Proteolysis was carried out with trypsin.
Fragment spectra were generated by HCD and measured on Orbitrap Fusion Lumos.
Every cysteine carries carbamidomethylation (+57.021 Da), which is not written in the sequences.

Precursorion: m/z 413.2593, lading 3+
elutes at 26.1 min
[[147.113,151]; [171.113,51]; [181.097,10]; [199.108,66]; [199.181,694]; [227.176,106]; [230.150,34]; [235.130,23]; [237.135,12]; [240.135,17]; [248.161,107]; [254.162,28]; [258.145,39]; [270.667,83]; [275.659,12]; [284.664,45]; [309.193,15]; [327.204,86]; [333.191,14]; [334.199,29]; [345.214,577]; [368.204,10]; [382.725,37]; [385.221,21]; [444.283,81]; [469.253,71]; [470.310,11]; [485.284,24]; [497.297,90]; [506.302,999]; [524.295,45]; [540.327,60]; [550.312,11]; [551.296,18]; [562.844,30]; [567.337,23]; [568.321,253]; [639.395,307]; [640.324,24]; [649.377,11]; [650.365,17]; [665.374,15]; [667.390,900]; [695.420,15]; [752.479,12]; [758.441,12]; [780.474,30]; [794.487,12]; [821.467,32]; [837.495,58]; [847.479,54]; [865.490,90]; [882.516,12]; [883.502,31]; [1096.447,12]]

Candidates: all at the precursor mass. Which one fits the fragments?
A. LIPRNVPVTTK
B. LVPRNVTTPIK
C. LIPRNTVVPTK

It is C, LIPRNTVVPTK.

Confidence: 0.99
Assigned peaks:
y1: 147.113
y2: 248.161
y3: 345.214
y4: 444.283
y7: 758.441
y9^2+: 506.302
y10^2+: 562.844
b2: 227.176
b6: 695.420
b7: 794.487
y2-H2O: 230.150
y3-H2O: 327.204
y9-H2O^2+: 497.297
a2: 199.181
PT-CO internal: 171.113
PT-H2O internal: 181.097
PT internal: 199.108
PR internal: 254.162
PRN internal: 368.204
PRNT internal: 469.253
PRNTV internal: 568.321
PRNTVV internal: 667.390